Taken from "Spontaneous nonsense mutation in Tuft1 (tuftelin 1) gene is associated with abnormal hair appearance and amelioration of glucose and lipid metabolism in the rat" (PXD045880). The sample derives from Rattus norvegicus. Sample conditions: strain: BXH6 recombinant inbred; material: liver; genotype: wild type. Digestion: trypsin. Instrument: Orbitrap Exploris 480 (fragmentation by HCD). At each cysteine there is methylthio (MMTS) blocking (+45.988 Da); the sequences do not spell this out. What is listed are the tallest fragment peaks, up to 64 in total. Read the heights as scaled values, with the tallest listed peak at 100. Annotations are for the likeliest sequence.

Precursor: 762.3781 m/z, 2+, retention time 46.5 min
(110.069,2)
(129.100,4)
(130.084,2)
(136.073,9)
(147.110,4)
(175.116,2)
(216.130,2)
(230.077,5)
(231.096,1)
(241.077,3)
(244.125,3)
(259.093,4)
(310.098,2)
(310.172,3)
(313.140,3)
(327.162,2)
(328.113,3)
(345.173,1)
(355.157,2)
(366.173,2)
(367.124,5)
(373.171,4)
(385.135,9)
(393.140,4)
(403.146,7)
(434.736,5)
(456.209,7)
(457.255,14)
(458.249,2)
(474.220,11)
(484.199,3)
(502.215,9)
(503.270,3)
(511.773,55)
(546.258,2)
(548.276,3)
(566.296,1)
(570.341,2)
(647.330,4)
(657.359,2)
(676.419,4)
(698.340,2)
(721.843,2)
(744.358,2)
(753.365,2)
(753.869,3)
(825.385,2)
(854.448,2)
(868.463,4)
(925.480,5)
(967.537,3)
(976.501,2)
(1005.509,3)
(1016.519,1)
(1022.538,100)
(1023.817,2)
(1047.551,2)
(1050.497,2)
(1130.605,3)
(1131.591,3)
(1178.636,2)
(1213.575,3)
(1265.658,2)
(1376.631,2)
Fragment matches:
y4: 457.26
y5: 570.34
y8: 868.46
y8++: 434.74
y9: 925.48
y10: 1022.54
y10++: 511.77
y12: 1178.64
y13: 1265.66
b2: 259.09
b4: 403.15
b5: 502.22
y10-NH3: 1005.51
b3-H2O: 328.11
b4-H2O: 385.14
b5-H2O: 484.20
a2: 231.10
a5: 474.22
precursor-H2O++: 753.37
precursor-NH3++: 753.87
internal ESGV: 373.17
internal PGPNSL: 566.30
Best hit: EESGVPGPNSLPANR, 0.99
Modifications: none
Formula: C63H102N20O24
Error: +2.7 ppm
Cleavages seen: 8 of 14
Species: Rattus norvegicus